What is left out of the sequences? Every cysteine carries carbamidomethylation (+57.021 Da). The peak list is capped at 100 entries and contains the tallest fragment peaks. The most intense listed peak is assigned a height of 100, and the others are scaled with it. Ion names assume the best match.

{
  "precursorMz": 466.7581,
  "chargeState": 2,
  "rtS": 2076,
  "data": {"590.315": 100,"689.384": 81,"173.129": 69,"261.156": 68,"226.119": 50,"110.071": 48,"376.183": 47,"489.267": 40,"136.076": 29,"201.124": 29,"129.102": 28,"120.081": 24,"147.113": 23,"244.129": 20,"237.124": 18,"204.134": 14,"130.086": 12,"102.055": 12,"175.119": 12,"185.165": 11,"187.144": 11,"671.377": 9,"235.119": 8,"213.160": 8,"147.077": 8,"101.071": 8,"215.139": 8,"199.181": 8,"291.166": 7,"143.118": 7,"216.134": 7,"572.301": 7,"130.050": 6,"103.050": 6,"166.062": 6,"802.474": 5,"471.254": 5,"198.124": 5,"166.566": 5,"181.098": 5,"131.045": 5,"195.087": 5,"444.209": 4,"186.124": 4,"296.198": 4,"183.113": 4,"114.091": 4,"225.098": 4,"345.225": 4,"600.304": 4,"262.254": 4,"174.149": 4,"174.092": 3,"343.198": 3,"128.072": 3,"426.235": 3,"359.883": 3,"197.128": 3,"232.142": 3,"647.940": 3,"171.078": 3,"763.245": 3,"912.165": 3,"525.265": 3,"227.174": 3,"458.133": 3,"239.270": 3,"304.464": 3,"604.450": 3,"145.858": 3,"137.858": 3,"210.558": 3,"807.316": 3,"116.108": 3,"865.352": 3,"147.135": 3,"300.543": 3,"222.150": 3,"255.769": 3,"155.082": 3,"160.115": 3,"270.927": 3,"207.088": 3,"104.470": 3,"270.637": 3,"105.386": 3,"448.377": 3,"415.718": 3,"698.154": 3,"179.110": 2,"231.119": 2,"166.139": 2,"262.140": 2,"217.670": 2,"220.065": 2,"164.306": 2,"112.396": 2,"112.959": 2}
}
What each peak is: a1 at 103.050, y1-18 at 129.102, y1-17 at 130.086, b1 at 131.045, y1 at 147.113, internal VT-28 at 173.129, internal VT-18 at 183.113, internal IV-28 at 185.165, y2-18 at 186.124, internal TL-28 at 187.144, internal TL-18 at 197.128, internal VT at 201.124, y2 at 204.134, internal IV at 213.160, internal TL at 215.139, a2 at 216.134, b2-18 at 226.119, b2 at 244.129, y3 at 261.156, b3 at 343.198, y4 at 376.183, b4-18 at 426.235, y5-18 at 471.254, y5 at 489.267, y6-18 at 572.301, y6 at 590.315, y7-18 at 671.377, y7 at 689.384, y8 at 802.474
Peptide call: (+43.01)-SIVTLDGGK
Conf.: 0.99
Modified residues: carbamylation on the N-terminus; Formula: C39H69N11O15; Calculated mass: 931.4975 Da; Precursor mass error: +4.5 ppm; Share of listed intensity explained: 65%; Cleavages seen: 8 of 8; Protein match: Fatty acid-binding protein, heart (FABP3, P05413); Location: 83-91; Protein's organism: Homo sapiens; Precursor neutral mass: 931.502 Da; Residues the ladder does not order: none

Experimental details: Material from Homo sapiens was analysed. Sample details: clinical group: histologically normal; time: adult; material: kidney; extract: basic reversed-phase peptide fractionation; method: basic reversed-phase fractionation, LTQ Orbitrap Velos; fraction: 02. The sample was digested using trypsin. The fragmentation method was HCD.